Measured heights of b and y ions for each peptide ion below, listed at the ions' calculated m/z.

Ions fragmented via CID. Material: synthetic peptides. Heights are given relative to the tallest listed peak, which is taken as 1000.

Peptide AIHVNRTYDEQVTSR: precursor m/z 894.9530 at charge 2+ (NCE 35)
322.187/30 = b3,363.199/10 = y3,421.256/10 = b4,462.267/10 = y4,535.299/30 = b5,
590.326/140 = y5,600.294/20 = b10^2+,664.323/30 = b11^2+,691.400/30 = b6,713.857/30 = b12^2+,
719.368/1000 = y6,734.363/20 = y12^2+,764.381/30 = b13^2+,792.448/10 = b7,802.892/40 = y13^2+,
834.395/30 = y7,859.434/20 = y14^2+,955.511/40 = b8,997.458/40 = y8,1070.538/970 = b9,
1098.506/60 = y9,1199.580/90 = b10,1327.639/20 = b11,1426.707/20 = b12

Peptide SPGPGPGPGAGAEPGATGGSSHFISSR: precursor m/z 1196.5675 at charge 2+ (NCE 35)
462.267/20 = y4,609.336/30 = y5,746.394/30 = y6,833.426/20 = y7,903.432/10 = b12,
920.458/20 = y8,921.940/30 = y20^2+,977.480/20 = y9,998.977/150 = y22^2+,1027.488/130 = y23^2+,
1032.474/120 = b13,1034.501/50 = y10,1076.014/340 = y24^2+,1104.525/1000 = y25^2+,1135.549/50 = y11,
1153.051/60 = y26^2+,1206.586/10 = y12,1257.586/10 = b16,1263.608/10 = y13,1360.660/410 = y14,
1489.703/50 = y15,1560.740/20 = y16,1617.762/70 = y17,1688.799/20 = y18,1842.873/40 = y20,
1996.947/20 = y22

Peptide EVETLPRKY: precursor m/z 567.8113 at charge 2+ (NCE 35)
182.081/93 = y1,229.118/174 = b2,282.169/23 = y4^2+,310.176/128 = y2,338.711/58 = y5^2+,
358.161/116 = b3,389.235/326 = y6^2+,413.227/47 = b7^2+,453.756/1000 = y7^2+,459.209/174 = b4,
466.277/140 = y3,477.274/314 = b8^2+,503.290/593 = y8^2+,563.330/732 = y4,676.414/604 = y5,
777.462/884 = y6,825.446/93 = b7,906.504/791 = y7,953.541/93 = b8